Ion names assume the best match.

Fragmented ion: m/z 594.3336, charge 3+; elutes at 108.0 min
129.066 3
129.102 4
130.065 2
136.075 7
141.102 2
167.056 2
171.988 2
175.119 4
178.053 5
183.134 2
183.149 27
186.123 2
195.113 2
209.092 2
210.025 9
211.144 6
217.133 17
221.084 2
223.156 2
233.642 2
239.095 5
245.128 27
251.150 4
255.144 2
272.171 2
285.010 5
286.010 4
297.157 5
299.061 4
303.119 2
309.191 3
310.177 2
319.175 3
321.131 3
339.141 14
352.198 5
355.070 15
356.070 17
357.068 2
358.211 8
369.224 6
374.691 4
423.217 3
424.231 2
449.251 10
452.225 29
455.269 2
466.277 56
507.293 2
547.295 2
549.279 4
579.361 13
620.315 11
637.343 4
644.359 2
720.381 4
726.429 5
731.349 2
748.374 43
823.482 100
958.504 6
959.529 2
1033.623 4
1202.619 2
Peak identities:
| m/z | ion |
|---|---|
| 823.482 | y7 |
| 466.277 | y4 |
| 748.374 | b7 |
| 452.225 | b4 |
| 245.128 | int PF |
| 183.149 | int LP-CO |
| 217.133 | int PF-CO |
| 339.141 | b3 |
| 579.361 | y5 |
| 620.315 | b6 |
| 449.251 | y4-NH3 |
| 358.211 | int LPF |
| 369.224 | y3 |
| 958.504 | b9 |
| 211.144 | int LP |
| 297.157 | int PAQ |
| 726.429 | y6 |
| 352.198 | y3-NH3 |
| 1033.623 | y9 |
| 720.381 | a7 |
| 549.279 | b5 |
| 175.119 | y1 |
| 251.150 | int HL |
| 374.691 | b7++ |
| 423.217 | b8++ |
| 321.131 | b3-H2O |
| 507.293 | int PAQPL |
| 223.156 | int HL-CO |
| 272.171 | y2 |
| 255.144 | y2-NH3 |
| 424.231 | a4 |
| 731.349 | b7-NH3 |
| 455.269 | int PLPF |
| 233.642 | y4++ |
| 195.113 | int PP |
Top hit: NSHLPAQPLPFLPPPR, confident, 99%
Elemental formula: C84H129N23O20
Mass error: +0.3 ppm
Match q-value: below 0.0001
Species: Leishmania tarentolae
Order not shown by the fragments: N1-H3

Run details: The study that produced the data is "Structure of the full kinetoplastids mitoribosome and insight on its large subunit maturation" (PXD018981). The study's record names Leishmania tarentolae and Trypanosoma cruzi cruzi. Peptides were produced with trypsin as the protease. Mass spectrometer Q Exactive, fragmentation HCD.